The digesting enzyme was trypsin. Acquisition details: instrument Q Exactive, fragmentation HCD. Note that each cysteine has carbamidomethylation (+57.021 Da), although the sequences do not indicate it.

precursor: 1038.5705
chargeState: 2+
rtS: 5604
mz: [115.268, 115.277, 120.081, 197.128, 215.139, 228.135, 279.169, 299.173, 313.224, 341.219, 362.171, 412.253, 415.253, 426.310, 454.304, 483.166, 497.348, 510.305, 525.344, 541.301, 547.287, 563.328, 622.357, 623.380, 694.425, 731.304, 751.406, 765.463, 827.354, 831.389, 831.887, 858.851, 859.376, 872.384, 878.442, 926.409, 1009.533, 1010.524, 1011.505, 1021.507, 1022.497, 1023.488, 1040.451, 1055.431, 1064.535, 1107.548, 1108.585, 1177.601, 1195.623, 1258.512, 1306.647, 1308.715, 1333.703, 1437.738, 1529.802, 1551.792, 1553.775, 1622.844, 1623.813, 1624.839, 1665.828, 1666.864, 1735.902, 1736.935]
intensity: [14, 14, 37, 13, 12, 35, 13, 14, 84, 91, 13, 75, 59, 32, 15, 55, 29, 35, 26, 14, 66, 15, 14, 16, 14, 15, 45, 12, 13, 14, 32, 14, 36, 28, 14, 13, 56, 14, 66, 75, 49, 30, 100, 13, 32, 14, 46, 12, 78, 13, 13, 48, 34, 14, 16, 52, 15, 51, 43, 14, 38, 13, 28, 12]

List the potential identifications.
IGGILANELSVDEAALHAAVI (prob. 0.99)

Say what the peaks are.
341.219 -> b4, 313.224 -> a4, 1195.623 -> y12, 412.253 -> internal ILAN, 1009.533 -> y10, 1551.792 -> y15, 1622.844 -> y16, 1308.715 -> y13, 1108.585 -> y11, 751.406 -> b8-NH3, 228.135 -> b3, 510.305 -> y5, 426.310 -> a5, 497.348 -> a6, 1735.902 -> y17, 525.344 -> b6, 623.380 -> y6, 454.304 -> b5, 622.357 -> b7-NH3, 1437.738 -> y14, 299.173 -> internal LAN, 694.425 -> y7, 1177.601 -> y12-H2O, 765.463 -> y8